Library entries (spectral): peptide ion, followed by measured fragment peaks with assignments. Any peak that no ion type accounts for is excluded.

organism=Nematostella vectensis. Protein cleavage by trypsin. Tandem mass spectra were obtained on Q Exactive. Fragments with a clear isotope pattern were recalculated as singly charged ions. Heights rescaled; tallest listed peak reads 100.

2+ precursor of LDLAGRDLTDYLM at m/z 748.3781
104.053 | 16 [immonium M]
136.076 | 100 [immonium Y]
150.058 | 22 [y1]
201.123 | 17 [a2]
229.118 | 23 [b2]
242.150 | 22 [internal LAG]
263.142 | 29 [y2]
342.202 | 8 [b3]
452.250 | 18 [b5-H2O]
535.779 | 11 [b10++]
1070.547 | 92 [b10]
1083.508 | 10 [y9]
1233.610 | 56 [b11]
P(correct): 0.98

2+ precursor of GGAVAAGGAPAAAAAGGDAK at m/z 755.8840
129.103 | 41 [y1-H2O]
186.087 | 42 [b3]
240.134 | 9 [internal APA]
257.124 | 45 [internal AAGG]
257.160 | 25 [a4]
283.141 | 6 [internal GGAP]
285.155 | 19 [b4]
311.171 | 30 [internal APAA]
328.198 | 16 [a5]
356.191 | 25 [b5]
373.171 | 24 [y4-NH3]
399.234 | 21 [a6]
427.232 | 8 [b6]
447.219 | 17 [y5]
450.229 | 6 [y11++]
453.245 | 7 [internal PAAAAA]
518.255 | 26 [y6]
589.293 | 6 [y7]
660.326 | 16 [y8]
899.456 | 100 [y11]
970.492 | 6 [y12]
1027.511 | 20 [y13]
1084.526 | 54 [y14]
1155.566 | 42 [y15]
1226.607 | 20 [y16]
P(correct): 0.99

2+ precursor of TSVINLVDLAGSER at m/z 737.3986
175.119 | 21 [y1]
200.140 | 6 [internal IN-CO]
228.134 | 16 [internal IN]
270.145 | 65 [b3-H2O]
288.156 | 23 [b3]
341.219 | 12 [internal INL]
401.241 | 5 [b4]
448.213 | 25 [y4]
497.269 | 12 [b5-H2O]
498.257 | 16 [b5-NH3]
519.251 | 22 [y5]
611.334 | 7 [b6-NH3]
628.366 | 6 [b6]
632.335 | 31 [y6]
729.358 | 17 [y7-H2O]
747.361 | 70 [y7]
846.428 | 100 [y8]
959.516 | 35 [y9]
1073.557 | 95 [y10]
1186.643 | 42 [y11]
P(correct): 0.85